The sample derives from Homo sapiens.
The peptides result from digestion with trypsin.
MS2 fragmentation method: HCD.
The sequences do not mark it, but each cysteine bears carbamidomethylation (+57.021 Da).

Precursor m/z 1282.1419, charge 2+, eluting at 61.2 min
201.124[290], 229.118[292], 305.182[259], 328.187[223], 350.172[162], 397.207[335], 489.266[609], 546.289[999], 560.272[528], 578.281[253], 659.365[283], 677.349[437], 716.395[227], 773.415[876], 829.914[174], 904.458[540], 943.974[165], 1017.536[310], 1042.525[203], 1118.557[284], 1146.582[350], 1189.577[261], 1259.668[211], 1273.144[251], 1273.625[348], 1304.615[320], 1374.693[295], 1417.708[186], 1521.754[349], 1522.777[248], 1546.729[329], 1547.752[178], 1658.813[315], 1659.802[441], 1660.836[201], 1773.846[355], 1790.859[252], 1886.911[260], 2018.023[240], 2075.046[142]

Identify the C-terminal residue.
K, that is, lysine.

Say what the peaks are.
305.182 y3 +TGK | 489.266 y5 +PS | 546.289 y6 +G | 659.365 y7 +L | 716.395 y8 +G | 773.415 y9 +G | 904.458 y10 +M | 1017.536 y11 +I | 1146.582 y12 +E | 1259.668 y13 +I | 1374.693 y14 +D | 1521.754 y15 +F | 1658.813 y16 +H | 829.914 y16^2 | 1773.846 y17 +D | 1886.911 y18 +I | 943.974 y18^2 | 1118.557 y21^2 +SYV | 229.118 b2 +DI | 328.187 b3 +V | 578.281 b5 +SY | 677.349 b6 +V | 1042.525 b9 +IDH | 1189.577 b10 +F | 1304.615 b11 +D | 1417.708 b12 +I | 1546.729 b13 +E | 1659.802 b14 +I | 1790.859 b15 +M | 2018.023 b18 +GGL | 2075.046 b19 +G | 397.207 b4-H2O | 560.272 b5-H2O | 201.124 a2 | 1273.144 precursor-H2O^2 | 1273.625 precursor-NH3^2 | 350.172 internal VSY

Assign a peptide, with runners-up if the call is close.
  DIVSYVIDHFDIEIMGGLGPSTGK	near certain

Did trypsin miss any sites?
No, none.

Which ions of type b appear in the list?
b2, b3, b5, b6, b9, b10, b11, b12, b13, b14, b15, b18 and b19.

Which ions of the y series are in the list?
y3, y5, y6, y7, y8, y9, y10, y11, y12, y13, y14, y15, y16, y17, y18 and y21.